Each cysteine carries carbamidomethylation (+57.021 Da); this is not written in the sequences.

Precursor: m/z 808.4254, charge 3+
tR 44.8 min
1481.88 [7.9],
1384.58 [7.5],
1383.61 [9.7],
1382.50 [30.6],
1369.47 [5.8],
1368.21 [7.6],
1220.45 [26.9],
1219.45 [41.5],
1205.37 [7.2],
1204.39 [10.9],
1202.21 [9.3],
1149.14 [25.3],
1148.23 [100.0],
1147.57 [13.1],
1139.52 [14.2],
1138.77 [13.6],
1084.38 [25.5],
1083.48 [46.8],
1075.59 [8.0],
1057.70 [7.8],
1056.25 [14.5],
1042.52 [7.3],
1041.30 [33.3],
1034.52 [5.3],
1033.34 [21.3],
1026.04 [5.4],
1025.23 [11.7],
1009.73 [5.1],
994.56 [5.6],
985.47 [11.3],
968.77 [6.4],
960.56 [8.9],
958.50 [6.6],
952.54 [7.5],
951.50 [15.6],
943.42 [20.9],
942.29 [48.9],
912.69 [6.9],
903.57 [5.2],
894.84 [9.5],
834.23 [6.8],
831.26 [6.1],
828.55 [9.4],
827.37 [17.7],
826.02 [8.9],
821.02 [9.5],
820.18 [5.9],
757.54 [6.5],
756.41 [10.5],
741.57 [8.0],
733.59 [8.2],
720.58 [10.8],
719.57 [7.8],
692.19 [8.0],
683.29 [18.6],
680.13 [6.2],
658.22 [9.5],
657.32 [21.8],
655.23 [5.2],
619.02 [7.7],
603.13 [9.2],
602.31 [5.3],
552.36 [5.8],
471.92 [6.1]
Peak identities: 657.32 y6+, 756.41 y7+, 827.37 y8+, 942.29 y9+, 1041.30 y10+, 1204.39 y11+, 603.13 y11++, 821.02 y15++, 894.84 y16++, 951.50 y17++, 1033.34 y18++, 1083.48 y19++, 1148.23 y20++, 985.47 b8+, 1056.25 b9+, 1219.45 b10+, 1382.50 b11+, 834.23 b14++, 968.77 b17++, 1025.23 b18++, 619.02 b5-NH3+, 1138.77 b20++ or y20-H2O++, 658.22 y6+ isotope, 757.54 y7+ isotope, 828.55 y8+ isotope, 943.42 y9+ isotope, 1205.37 y11+ isotope, 1220.45 b10+ isotope, 1383.61 b11+ isotope
Suggested sequence: KETYNFSDAYYVDAVGLLVKK (prob. 99%)
Modified residues: none
Calculated monoisotopic mass: 2422.2420 Da
Precursor mass error: +5.1 ppm
Matched intensity: 66%
Backbone bonds with an ion: 16 of 20
Observed mass: 2422.254 Da
Stretches of unproven order: S7-D8, G16-L17, V19-K21

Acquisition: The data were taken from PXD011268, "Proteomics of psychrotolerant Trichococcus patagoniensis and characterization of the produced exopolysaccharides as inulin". The biological source of the sample is Trichococcus patagoniensis. Experimental condition: strain: DSM 18806T; material: cells; treatment: growth at 30 °C; extract: French press lysate, in-gel tryptic digest; fraction: gel slice c. Proteolysis: trypsin. How were the spectra acquired? On LTQ Orbitrap, using CID. MS2 resolution: low (0.5 m/z tolerance).